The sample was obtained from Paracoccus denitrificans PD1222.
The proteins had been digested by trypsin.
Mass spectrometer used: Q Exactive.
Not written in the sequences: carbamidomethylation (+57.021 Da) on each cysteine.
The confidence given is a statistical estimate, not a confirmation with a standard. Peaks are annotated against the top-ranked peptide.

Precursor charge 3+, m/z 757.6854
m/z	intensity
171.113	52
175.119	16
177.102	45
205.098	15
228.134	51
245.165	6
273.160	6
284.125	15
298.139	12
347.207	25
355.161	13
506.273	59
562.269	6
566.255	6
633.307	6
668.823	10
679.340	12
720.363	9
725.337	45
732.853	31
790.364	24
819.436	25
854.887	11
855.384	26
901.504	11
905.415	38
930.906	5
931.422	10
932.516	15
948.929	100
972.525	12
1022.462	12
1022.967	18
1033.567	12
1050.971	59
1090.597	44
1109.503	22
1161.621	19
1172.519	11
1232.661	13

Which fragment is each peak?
{"171.113": "b2", "175.119": "y1", "177.102": "int. GF-CO", "205.098": "int. GF", "228.134": "b3", "562.269": "y5", "633.307": "y11 2+", "668.823": "y12 2+", "725.337": "y6", "732.853": "y13 2+", "790.364": "y14 2+", "854.887": "y15 2+", "905.415": "y16 2+", "948.929": "y17 2+", "1022.462": "y18 2+", "1022.967": "y18 2+ M+1", "1050.971": "y19 2+", "1109.503": "y10"}

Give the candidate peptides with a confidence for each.
  GLGFSTEDQARPTADYSGGWR 99%

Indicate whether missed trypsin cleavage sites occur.
Missed cleavages: none.

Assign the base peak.
It is y17 2+ at m/z 948.929: the last 17 residues (STEDQARPTADYSGGWR), charge 2+.

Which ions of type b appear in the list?
b2 and b3.

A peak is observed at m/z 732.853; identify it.
The ion at m/z 732.853 is y13 2+, corresponding to the last 13 residues (QARPTADYSGGWR), charge 2+.